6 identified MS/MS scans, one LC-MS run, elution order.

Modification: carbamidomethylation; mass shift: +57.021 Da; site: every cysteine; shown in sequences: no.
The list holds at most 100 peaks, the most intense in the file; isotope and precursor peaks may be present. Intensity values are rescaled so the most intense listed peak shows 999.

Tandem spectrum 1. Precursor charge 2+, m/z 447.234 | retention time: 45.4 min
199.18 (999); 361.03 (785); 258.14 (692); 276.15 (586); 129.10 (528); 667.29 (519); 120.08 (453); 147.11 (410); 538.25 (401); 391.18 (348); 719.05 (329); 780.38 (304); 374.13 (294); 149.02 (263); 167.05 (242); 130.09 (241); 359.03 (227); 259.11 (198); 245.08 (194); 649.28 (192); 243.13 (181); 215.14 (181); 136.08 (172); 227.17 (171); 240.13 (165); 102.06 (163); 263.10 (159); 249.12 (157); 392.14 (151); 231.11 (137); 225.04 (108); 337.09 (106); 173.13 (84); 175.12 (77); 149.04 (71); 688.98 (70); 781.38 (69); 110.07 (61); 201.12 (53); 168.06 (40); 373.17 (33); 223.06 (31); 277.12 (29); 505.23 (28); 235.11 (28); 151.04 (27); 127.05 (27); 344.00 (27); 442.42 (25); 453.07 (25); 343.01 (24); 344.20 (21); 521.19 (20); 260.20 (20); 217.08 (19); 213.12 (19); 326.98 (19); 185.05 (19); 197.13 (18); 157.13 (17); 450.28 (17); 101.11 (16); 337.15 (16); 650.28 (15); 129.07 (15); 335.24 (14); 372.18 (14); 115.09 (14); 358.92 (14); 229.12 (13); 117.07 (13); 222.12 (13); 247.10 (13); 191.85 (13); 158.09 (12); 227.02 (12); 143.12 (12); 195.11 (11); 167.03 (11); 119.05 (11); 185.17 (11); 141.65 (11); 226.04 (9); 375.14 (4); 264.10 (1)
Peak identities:
m/z 147.11: y1+ +K
m/z 276.15: y2+ +E
m/z 391.18: y3+ +D
m/z 538.25: y4+ +F
m/z 667.29: y5+ +E
m/z 780.38: y6+ +L
m/z 227.17: b2+ +LL
m/z 129.10: y1-H2O+
m/z 130.09: y1-NH3+
m/z 258.14: y2-H2O+
m/z 373.17: y3-H2O+
m/z 649.28: y5-H2O+
m/z 199.18: a2+
m/z 215.14: internal LE-CO
m/z 217.08: internal DE-CO
m/z 235.11: internal FD-CO
m/z 243.13: internal LE
m/z 245.08: internal DE
m/z 249.12: internal EF-CO
m/z 259.11: internal EF-H2O
m/z 263.10: internal FD
m/z 277.12: internal EF
m/z 374.13: internal EFD-H2O
m/z 392.14: internal EFD
m/z 505.23: internal LEFD
m/z 521.19: internal EFDE
m/z 101.11: immonium K
m/z 102.06: immonium E
m/z 120.08: immonium F
m/z 264.10: internal FD iso1
m/z 375.14: internal EFD-H2O iso1
m/z 650.28: y5-H2O+ iso1
m/z 781.38: y6+ iso1
What it could be: {"LLEFDEK": "99%"}

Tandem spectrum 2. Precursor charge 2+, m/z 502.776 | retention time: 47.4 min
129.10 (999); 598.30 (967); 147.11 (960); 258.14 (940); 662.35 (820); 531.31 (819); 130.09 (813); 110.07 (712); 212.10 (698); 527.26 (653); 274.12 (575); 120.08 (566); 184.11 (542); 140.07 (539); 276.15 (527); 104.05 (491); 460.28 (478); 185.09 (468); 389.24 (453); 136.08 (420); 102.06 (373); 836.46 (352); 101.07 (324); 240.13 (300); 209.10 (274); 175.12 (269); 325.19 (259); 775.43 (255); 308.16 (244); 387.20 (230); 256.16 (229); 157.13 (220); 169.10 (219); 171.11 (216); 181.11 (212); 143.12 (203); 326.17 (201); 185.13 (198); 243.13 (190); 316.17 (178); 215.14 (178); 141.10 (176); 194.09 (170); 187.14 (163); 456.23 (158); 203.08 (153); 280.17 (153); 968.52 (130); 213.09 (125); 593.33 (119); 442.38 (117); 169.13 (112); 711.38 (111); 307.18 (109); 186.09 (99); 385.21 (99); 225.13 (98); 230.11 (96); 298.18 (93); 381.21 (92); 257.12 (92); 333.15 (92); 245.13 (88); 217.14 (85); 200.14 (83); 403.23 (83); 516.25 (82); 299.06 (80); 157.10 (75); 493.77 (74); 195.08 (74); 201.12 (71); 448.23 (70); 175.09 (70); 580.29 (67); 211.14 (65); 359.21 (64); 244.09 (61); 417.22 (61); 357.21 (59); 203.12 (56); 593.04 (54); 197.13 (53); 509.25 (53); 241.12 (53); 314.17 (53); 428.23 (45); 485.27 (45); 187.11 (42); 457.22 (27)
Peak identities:
m/z 147.11: y1+ +K
m/z 276.15: y2+ +E
m/z 389.24: y3+ +L
m/z 460.28: y4+ +A
m/z 531.31: y5+ +A
m/z 662.35: y6+ +M
m/z 775.43: y7+ +I
m/z 230.11: b2+ +QT
m/z 129.10: y1-H2O+
m/z 130.09: y1-NH3+
m/z 258.14: y2-H2O+
m/z 212.10: b2-H2O+
m/z 213.09: b2-NH3+
m/z 325.19: b3-H2O+
m/z 326.17: b3-NH3+
m/z 456.23: b4-H2O+
m/z 527.26: b5-H2O+
m/z 598.30: b6-H2O+
m/z 711.38: b7-H2O+
m/z 101.07: a1+
m/z 493.77: precursor-H2O++
m/z 157.13: internal AL-CO
m/z 175.09: internal MA-CO
m/z 185.13: internal AL
m/z 187.14: internal TI-CO
m/z 197.13: internal TI-H2O
m/z 203.08: internal MA
m/z 215.14: internal TI
m/z 217.14: internal IM-CO
m/z 243.13: internal LE
m/z 245.13: internal IM
m/z 256.16: internal AAL
m/z 274.12: internal MAA
m/z 314.17: internal ALE
m/z 316.17: internal IMA
m/z 385.21: internal AALE
m/z 387.20: internal IMAA
m/z 417.22: internal TIMA
m/z 102.06: immonium E
m/z 104.05: immonium M
What it could be: {"QTIMAALEK": "99%"}

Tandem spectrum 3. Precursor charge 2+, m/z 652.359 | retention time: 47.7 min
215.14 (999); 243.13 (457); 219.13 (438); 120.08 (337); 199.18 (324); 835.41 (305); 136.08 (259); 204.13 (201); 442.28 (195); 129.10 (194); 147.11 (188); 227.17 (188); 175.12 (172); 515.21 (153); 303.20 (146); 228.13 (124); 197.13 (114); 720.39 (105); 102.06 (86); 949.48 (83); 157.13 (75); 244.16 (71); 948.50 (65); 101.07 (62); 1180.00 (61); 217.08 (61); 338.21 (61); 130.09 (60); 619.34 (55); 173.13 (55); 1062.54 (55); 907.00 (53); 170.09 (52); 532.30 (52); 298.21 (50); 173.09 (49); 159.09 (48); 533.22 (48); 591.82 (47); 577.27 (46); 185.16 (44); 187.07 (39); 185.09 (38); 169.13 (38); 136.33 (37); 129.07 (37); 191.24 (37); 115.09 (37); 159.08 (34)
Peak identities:
m/z 147.11: y1+ +K
m/z 204.13: y2+ +G
m/z 303.20: y3+ +V
m/z 532.30: y6+ +GTA
m/z 619.34: y7+ +S
m/z 720.39: y8+ +T
m/z 835.41: y9+ +D
m/z 948.50: y10+ +I
m/z 243.13: b2+ +EI
m/z 129.10: y1-H2O+
m/z 130.09: y1-NH3+
m/z 338.21: b3-H2O+
m/z 102.06: a1+
m/z 215.14: a2+
m/z 159.08: internal GT
m/z 173.09: internal TA
m/z 199.18: internal IL-CO
m/z 217.08: internal DT
m/z 227.17: internal IL
m/z 228.13: internal AVG
What it could be: {"EILIDTSGTAVGK": "99%"}

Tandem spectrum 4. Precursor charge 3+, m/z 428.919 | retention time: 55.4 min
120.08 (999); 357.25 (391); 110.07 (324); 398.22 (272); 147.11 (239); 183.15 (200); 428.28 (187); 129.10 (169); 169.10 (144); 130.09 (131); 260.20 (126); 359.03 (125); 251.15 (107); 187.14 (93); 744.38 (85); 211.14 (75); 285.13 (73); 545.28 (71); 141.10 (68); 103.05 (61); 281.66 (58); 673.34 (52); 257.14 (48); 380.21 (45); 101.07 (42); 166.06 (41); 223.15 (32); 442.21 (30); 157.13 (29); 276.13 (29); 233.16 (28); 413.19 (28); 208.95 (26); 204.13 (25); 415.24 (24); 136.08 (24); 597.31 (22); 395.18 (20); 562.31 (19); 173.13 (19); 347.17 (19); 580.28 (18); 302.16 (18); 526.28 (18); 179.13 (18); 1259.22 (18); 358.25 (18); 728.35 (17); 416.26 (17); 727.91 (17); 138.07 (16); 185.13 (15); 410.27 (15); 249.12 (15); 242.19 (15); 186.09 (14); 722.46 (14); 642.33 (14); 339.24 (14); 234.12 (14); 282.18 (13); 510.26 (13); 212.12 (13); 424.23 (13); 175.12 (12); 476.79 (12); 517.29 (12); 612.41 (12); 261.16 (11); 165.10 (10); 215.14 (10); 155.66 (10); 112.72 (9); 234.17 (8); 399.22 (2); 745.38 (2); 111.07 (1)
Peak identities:
m/z 147.11: y1+ +K
m/z 260.20: y2+ +L
m/z 357.25: y3+ +P
m/z 179.13: y3++
m/z 612.41: y6+ +AIA
m/z 261.16: b2+ +FL
m/z 398.22: b3+ +H
m/z 545.28: b4+ +F
m/z 673.34: b5+ +Q
m/z 744.38: b6+ +A
m/z 129.10: y1-H2O+
m/z 130.09: y1-NH3+
m/z 242.19: y2-H2O+
m/z 339.24: y3-H2O+
m/z 380.21: b3-H2O+
m/z 233.16: a2+
m/z 517.29: a4+
m/z 141.10: internal AP-CO
m/z 157.13: internal AI-CO
m/z 169.10: internal AP
m/z 183.15: internal PL-CO
m/z 185.13: internal AI
m/z 211.14: internal PL
m/z 223.15: internal LH-CO
m/z 251.15: internal LH
m/z 257.14: internal HF-CO
m/z 276.13: internal FQ
m/z 285.13: internal HF
m/z 347.17: internal FQA
m/z 413.19: internal HFQ
m/z 526.28: internal LHFQ
m/z 101.07: immonium Q
m/z 110.07: immonium H
m/z 120.08: immonium F
m/z 111.07: immonium H iso1
m/z 234.17: a2+ iso1
m/z 358.25: y3+ iso1
m/z 399.22: b3+ iso1
m/z 745.38: b6+ iso1
What it could be: {"FLHFQAIAPLK": "99%"}

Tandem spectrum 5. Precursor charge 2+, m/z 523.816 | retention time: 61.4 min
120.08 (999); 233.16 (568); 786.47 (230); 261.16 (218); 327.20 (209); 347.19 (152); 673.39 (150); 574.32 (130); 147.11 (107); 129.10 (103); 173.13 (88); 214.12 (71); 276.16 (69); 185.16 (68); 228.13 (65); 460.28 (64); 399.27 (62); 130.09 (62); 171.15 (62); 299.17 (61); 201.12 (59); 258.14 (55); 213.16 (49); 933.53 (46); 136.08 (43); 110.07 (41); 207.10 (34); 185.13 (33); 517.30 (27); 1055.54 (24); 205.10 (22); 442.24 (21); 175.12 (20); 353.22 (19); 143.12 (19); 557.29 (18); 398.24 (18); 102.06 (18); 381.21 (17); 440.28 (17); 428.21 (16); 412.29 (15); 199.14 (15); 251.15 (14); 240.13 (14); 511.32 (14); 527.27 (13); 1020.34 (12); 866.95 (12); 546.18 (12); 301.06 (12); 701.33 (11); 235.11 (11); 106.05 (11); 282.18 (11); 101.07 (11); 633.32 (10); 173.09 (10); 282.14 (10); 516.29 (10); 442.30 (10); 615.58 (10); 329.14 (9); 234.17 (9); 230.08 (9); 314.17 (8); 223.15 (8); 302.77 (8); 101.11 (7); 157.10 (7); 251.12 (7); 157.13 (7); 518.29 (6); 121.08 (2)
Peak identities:
m/z 147.11: y1+ +K
m/z 276.16: y2+ +E
m/z 347.19: y3+ +A
m/z 460.28: y4+ +L
m/z 574.32: y5+ +N
m/z 673.39: y6+ +V
m/z 786.47: y7+ +L
m/z 933.53: y8+ +F
m/z 261.16: b2+ +LF
m/z 129.10: y1-H2O+
m/z 130.09: y1-NH3+
m/z 258.14: y2-H2O+
m/z 557.29: y5-NH3+
m/z 233.16: a2+
m/z 157.13: internal LA-CO
m/z 185.13: internal LA
m/z 185.16: internal LV-CO
m/z 213.16: internal LV
m/z 214.12: internal VN
m/z 228.13: internal NL
m/z 299.17: internal NLA
m/z 314.17: internal LAE
m/z 327.20: internal LVN
m/z 398.24: internal VNLA
m/z 428.21: internal NLAE
m/z 440.28: internal LVNL
m/z 101.11: immonium K
m/z 102.06: immonium E
m/z 120.08: immonium F
m/z 121.08: immonium F iso1
m/z 234.17: a2+ iso1
What it could be: {"LFLVNLAEK": "99%"}

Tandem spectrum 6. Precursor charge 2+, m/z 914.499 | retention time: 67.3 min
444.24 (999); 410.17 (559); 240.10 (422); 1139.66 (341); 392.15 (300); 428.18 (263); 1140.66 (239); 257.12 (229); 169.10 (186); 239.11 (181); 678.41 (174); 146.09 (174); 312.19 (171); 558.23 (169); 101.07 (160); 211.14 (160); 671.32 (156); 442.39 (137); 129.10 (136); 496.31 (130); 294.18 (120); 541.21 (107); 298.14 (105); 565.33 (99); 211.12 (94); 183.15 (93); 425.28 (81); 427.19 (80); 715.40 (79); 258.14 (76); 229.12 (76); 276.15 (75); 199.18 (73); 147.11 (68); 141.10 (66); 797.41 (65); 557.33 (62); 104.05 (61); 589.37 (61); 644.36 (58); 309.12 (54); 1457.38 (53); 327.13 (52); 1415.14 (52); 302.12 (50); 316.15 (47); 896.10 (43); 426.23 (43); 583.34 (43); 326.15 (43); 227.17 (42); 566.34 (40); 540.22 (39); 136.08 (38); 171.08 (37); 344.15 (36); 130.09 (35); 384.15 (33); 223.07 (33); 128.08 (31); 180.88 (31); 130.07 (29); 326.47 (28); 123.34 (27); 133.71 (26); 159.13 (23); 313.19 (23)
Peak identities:
m/z 147.11: y1+ +K
m/z 276.15: y2+ +E
m/z 444.24: y4+ +PA
m/z 557.33: y5+ +L
m/z 644.36: y6+ +S
m/z 715.40: y7+ +A
m/z 1139.66: y11+
m/z 257.12: b2+ +QQ
m/z 344.15: b3+ +S
m/z 129.10: y1-H2O+
m/z 130.09: y1-NH3+
m/z 258.14: y2-H2O+
m/z 426.23: y4-H2O+
m/z 239.11: b2-H2O+
m/z 240.10: b2-NH3+
m/z 326.15: b3-H2O+
m/z 327.13: b3-NH3+
m/z 427.19: b4-H2O+
m/z 428.18: b4-NH3+
m/z 558.23: b5-H2O+
m/z 671.32: b6-H2O+
m/z 101.07: a1+
m/z 141.10: internal PA-CO
m/z 169.10: internal PA
m/z 183.15: internal IP-CO
m/z 211.14: internal IP
m/z 294.18: internal PLT-H2O
m/z 298.14: internal PAE
m/z 312.19: internal PLT
m/z 425.28: internal IPLT
m/z 496.31: internal PLTLA
m/z 583.34: internal PLTLAS
m/z 104.05: immonium M
m/z 313.19: internal PLT iso1
What it could be: {"QQSTMIPLTLASLPAEK": "99%"}

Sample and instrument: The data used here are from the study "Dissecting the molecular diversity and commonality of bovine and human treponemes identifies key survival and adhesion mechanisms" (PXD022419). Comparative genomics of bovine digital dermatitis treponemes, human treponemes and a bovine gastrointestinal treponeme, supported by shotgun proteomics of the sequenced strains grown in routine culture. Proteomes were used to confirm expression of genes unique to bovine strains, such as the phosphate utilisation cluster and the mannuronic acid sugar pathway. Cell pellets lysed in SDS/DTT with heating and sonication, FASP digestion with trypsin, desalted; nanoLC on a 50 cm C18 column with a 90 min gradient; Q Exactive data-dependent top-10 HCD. Sample details: material: cell pellet. The enzyme used for digestion was trypsin. The experiment used Q Exactive as its mass spectrometer.